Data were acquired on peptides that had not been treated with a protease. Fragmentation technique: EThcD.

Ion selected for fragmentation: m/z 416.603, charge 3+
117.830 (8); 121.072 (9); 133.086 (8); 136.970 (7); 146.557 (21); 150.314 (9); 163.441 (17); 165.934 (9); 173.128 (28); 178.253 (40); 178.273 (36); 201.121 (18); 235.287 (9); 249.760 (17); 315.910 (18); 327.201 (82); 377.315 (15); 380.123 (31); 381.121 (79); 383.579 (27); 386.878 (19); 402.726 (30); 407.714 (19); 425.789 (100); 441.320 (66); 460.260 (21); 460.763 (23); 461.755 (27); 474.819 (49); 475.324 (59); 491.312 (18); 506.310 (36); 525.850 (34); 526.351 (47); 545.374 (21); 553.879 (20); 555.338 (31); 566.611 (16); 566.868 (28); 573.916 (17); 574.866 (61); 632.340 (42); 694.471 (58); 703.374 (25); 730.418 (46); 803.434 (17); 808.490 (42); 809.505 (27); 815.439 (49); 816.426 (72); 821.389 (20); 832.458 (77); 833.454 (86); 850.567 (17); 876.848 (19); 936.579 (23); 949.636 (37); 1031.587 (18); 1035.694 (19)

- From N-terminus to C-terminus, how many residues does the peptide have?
  The peptide is 11 residues long.

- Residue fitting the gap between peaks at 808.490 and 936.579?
  The match is lysine (K): gap 128.089, residue mass 128.095.

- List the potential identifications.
  VPVKRPRVTVP
Certainty: very high, 99%

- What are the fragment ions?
  c7++	425.789
c4+	441.320
y10++	574.866
c8++	475.324
c6+	694.471
z7+	808.490
c8+	949.636
c9++	525.850
z5+	555.338
b10++	566.868
y10+++	383.579
z8+	936.579
c7+	850.567